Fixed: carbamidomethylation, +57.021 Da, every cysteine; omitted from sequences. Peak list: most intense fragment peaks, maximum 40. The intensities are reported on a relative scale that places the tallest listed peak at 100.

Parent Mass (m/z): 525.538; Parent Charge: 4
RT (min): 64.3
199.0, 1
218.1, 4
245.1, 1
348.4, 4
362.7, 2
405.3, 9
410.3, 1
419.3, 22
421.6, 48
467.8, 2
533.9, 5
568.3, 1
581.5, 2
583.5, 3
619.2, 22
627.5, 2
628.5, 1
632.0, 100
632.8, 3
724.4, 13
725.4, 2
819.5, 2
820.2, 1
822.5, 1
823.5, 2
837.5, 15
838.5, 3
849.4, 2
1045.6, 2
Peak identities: 218.1 y2 +AK, 348.4 y6++, 533.9 y9++ +LEE, 583.5 y10++ +V, 632.0 y11++ +P, 421.6 y11+++, 619.2 y16+++, 245.1 b2 +DE, 724.4 b6, 837.5 b7 +I, 419.3 b7++, 819.5 b7-H2O, 725.4 b6 M+1, 838.5 b7 M+1
Peptide: DELRPLIPVLEEYKADAK
Conf.: very likely
Competing matches: n/a
Monoisotopic mass: 2098.1310 Da
Bond coverage: 7 of 17
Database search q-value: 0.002
Observed mass: 2098.123 Da
Order not fixed by the main ion series: D1-E2, L3-L6, L10-E12, Y13-D16, A17-K18

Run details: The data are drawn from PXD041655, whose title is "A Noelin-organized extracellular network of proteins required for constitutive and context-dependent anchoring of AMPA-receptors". Species in the dataset: Mus musculus and Rattus norvegicus. Protein digestion was performed with trypsin. MS2 fragmentation method: CID. Fragment m/z values are accurate only to about 0.5.